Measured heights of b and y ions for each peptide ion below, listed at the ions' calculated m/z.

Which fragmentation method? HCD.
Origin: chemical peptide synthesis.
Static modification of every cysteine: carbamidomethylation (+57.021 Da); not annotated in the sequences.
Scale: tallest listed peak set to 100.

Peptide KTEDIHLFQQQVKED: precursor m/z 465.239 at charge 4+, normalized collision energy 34
-----
134.045 | 36 = y1
230.150 | 7 = b2
245.629 | 2 = y4²⁺
263.087 | 5 = y2
309.658 | 1 = y5²⁺
359.193 | 2 = b3
362.685 | 100 = b6²⁺
391.182 | 69 = y3
414.216 | 2 = b10³⁺
419.227 | 74 = b7²⁺
474.219 | 16 = b4
490.251 | 53 = y4
492.761 | 47 = b8²⁺
556.790 | 34 = b9²⁺
587.304 | 14 = b5
618.309 | 7 = y5
620.820 | 10 = b10²⁺
724.362 | 30 = b6
837.446 | 13 = b7
984.515 | 6 = b8
1112.573 | 2 = b9
-----

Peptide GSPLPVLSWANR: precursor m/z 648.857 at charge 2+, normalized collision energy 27
-----
145.061 | 1 = b2
175.119 | 1 = y1
242.114 | 20 = b3
289.162 | 1 = y2
355.198 | 13 = b4
360.199 | 2 = y3
452.250 | 1 = b5
471.761 | 43 = y8²⁺
528.303 | 2 = y9²⁺
546.278 | 4 = y4
551.319 | 2 = b6
576.830 | 16 = y10²⁺
620.346 | 1 = y11²⁺
633.310 | 10 = y5
664.403 | 2 = b7
746.394 | 12 = y6
751.435 | 1 = b8
845.463 | 4 = y7
937.514 | 1 = b9
942.516 | 100 = y8
1055.600 | 3 = y9
1152.652 | 2 = y10
-----

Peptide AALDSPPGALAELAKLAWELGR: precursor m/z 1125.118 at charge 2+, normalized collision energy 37
-----
175.119 | 78 = y1
256.166 | 24 = b3
345.224 | 72 = y3
474.267 | 29 = y4
660.346 | 67 = y5
731.383 | 63 = y6
844.468 | 72 = y7
847.983 | 29 = y16²⁺
896.509 | 99 = y17²⁺
972.562 | 47 = y8
1043.600 | 87 = y9
1156.684 | 82 = y10
1285.726 | 69 = y11
1356.763 | 81 = y12
1469.848 | 62 = y13
1540.885 | 25 = y14
1597.906 | 42 = y15
1694.959 | 100 = y16
-----

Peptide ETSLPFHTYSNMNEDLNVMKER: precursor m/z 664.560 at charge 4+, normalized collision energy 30
-----
175.119 | 30 = y1
231.098 | 16 = b2
304.162 | 14 = y2
388.708 | 9 = y6²⁺
432.257 | 16 = y3
445.250 | 25 = y7²⁺
502.763 | 13 = y8²⁺
563.297 | 34 = y4
567.285 | 13 = y9²⁺
624.306 | 30 = y10²⁺
660.968 | 34 = y16³⁺
662.365 | 16 = y5
689.826 | 16 = y11²⁺
742.342 | 100 = y18³⁺
746.848 | 17 = y12²⁺
776.408 | 38 = y6
790.364 | 19 = y13²⁺
812.394 | 10 = b7
871.895 | 23 = y14²⁺
889.492 | 25 = y7
922.419 | 24 = y15²⁺
990.949 | 23 = y16²⁺
1004.519 | 22 = y8
-----

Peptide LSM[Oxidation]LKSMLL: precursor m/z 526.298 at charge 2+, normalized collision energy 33
-----
132.102 | 100 = y1
201.123 | 27 = b2
245.186 | 56 = y2
348.159 | 26 = b3
461.243 | 25 = b4
591.353 | 27 = y5
807.410 | 87 = b7
920.494 | 27 = b8
938.505 | 35 = y8
-----

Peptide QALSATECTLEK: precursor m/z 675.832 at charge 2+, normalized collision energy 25
-----
147.113 | 21 = y1
200.103 | 45 = b2
276.155 | 7 = y2
313.187 | 22 = b3
400.219 | 20 = b4
471.256 | 12 = b5
576.284 | 28 = y10²⁺
650.318 | 18 = y5
779.360 | 22 = y6
880.408 | 53 = y7
951.445 | 47 = y8
1038.477 | 100 = y9
1151.561 | 18 = y10
-----

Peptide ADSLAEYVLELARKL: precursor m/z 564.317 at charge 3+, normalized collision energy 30
-----
132.102 | 2 = y1
187.071 | 53 = b2
244.171 | 1 = y4²⁺
260.197 | 7 = y2
274.103 | 27 = b3
300.713 | 2 = y5²⁺
365.235 | 2 = y6²⁺
387.187 | 5 = b4
416.298 | 9 = y3
421.777 | 8 = y7²⁺
458.225 | 1 = b5
471.311 | 7 = y8²⁺
487.335 | 17 = y4
552.842 | 19 = y9²⁺
587.267 | 1 = b6
600.419 | 19 = y5
617.364 | 26 = y10²⁺
652.882 | 100 = y11²⁺
709.424 | 21 = y12²⁺
729.462 | 27 = y6
750.330 | 1 = b7
752.940 | 54 = y13²⁺
810.454 | 18 = y14²⁺
842.546 | 34 = y7
849.399 | 1 = b8
941.614 | 14 = y8
1104.678 | 9 = y9
1233.720 | 4 = y10
1304.757 | 3 = y11
-----